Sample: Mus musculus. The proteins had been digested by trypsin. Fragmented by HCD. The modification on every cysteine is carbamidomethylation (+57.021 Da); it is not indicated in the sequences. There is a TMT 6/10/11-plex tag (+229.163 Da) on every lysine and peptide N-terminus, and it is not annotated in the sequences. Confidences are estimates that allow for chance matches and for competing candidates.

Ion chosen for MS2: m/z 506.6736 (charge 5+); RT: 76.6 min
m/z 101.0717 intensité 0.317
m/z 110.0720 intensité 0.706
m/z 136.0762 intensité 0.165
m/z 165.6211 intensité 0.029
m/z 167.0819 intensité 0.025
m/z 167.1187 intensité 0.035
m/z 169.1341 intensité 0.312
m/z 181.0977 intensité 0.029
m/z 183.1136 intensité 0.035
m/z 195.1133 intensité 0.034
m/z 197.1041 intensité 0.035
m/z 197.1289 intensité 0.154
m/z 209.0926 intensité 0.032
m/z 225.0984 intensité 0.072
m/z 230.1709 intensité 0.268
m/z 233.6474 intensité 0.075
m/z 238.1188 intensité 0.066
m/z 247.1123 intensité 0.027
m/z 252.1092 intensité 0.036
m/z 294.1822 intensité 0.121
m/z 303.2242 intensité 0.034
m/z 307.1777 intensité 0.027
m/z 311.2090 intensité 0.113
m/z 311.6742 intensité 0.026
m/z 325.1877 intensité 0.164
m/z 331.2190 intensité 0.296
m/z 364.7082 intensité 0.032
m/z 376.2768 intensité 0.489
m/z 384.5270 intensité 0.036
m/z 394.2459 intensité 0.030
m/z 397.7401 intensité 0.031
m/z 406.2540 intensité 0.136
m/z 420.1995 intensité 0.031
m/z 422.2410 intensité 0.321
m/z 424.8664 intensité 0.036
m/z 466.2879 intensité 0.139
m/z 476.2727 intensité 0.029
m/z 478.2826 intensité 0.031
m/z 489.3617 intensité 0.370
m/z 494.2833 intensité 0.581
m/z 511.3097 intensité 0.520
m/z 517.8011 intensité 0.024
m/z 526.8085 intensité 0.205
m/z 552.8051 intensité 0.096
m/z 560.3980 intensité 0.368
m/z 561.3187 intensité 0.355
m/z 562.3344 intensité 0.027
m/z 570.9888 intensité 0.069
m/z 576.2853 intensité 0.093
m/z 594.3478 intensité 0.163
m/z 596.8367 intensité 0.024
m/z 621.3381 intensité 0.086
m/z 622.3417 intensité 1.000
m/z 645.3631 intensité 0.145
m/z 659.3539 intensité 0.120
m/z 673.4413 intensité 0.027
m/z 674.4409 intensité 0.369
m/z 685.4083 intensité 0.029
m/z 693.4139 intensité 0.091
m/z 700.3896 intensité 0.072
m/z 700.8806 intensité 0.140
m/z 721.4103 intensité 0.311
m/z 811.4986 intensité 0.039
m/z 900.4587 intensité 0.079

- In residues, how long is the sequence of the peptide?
  19 residues long.

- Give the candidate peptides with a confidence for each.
  TYQVPPVQPAS[+79.9663]PGSHNALK
Confidence in the match: confident

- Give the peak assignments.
  - b3, 622.3417
- imm(H), 110.0720
- b2, 494.2833
- y1, 376.2768
- y2, 489.3617
- y4, 674.4409
- y3, 560.3980
- y9-H3PO4++, 561.3187
- int QVPP, 422.2410
- imm(Q), 101.0717
- int VP-CO, 169.1341
- b4, 721.4103
- b1, 331.2190
- cleaved tag, 230.1709
- y8++, 526.8085
- imm(Y), 136.0762
- int QVP, 325.1877
- a3, 594.3478
- int VP, 197.1289
- y11-H3PO4++, 645.3631
- a2, 466.2879
- y5++, 406.2540
- int VPP, 294.1822
- a4, 693.4139
- int SH, 225.0984
- y5, 811.4986
- int HN, 252.1092
- int SH-CO, 197.1041
- int PP-CO, 167.1187
- int PP, 195.1133
- a1, 303.2242
- y7++, 478.2826
- y5-NH3++, 397.7401
- b2-H2O, 476.2727
- y10-H3PO4++, 596.8367
- y8-H2O++, 517.8011

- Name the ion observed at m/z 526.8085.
  m/z 526.8085 is assigned as y8++, that is, the last 8 residues (PGSHNALK), charge 2+.

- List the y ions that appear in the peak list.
  y1, y2, y3, y4, y5, y7 and y8.